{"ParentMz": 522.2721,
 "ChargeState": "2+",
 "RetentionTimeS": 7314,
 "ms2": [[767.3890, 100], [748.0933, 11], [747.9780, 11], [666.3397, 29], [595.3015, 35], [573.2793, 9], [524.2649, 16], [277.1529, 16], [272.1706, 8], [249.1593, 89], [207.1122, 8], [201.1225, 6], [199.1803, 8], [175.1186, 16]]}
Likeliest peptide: YLTAAAMFR
Conf.: confident, 99%
Formula: C48H74N12O12S
Precursor error: +2.5 ppm
Intensity explained: 83%
Bonds covered: 5 of 8
Peak annotations: 767.3890: y7 | 249.1593: a2 | 595.3015: y5 | 666.3397: y6 | 524.2649: y4 | 277.1529: b2 | 175.1186: y1

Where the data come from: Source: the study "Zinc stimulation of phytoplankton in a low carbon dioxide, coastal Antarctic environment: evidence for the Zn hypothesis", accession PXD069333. Experimental condition: organism: marine phytoplankton community (marine metagenome); material: seawater particulate biomass on GFF filter; setting: coastal Antarctic surface ocean, shipboard incubation; treatment: unamended control. The protease used was trypsin. Instrument: Orbitrap Fusion.